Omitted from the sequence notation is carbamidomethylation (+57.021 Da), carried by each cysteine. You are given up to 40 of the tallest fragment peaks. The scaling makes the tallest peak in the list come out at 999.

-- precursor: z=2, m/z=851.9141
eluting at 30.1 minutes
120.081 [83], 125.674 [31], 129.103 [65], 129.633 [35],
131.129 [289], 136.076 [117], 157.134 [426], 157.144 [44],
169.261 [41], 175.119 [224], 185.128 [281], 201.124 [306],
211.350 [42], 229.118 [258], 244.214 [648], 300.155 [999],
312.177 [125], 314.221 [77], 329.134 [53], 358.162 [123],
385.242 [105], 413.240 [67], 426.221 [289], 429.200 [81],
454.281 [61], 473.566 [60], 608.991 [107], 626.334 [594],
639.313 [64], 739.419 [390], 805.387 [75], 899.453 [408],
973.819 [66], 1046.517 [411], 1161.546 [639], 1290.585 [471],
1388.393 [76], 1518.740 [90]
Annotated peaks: {"175.119": "y1", "312.177": "y2", "426.221": "y3", "626.334": "y5", "739.419": "y6", "899.453": "y7", "1046.517": "y8", "1161.546": "y9", "1290.585": "y10", "185.128": "b2", "300.155": "b3", "413.240": "b4", "157.134": "a2", "385.242": "a4", "201.124": "internal IS", "229.118": "internal LD", "358.162": "internal DLE", "120.081": "imm(F)"}
Proposed peptide: ALDLEDFCISINHR, 0.99
Chemical formula: C73H115N21O24S
Calculated mass: 1701.8145 Da
Backbone bonds with an ion: 11 of 13
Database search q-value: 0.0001
Protein match: Histidine--tRNA ligase (hisS, A0AAE7TRM2)

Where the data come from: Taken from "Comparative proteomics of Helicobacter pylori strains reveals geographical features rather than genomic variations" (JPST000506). Recorded for this sample: organism: Helicobacter pylori. Enzymatic digestion was performed using trypsin.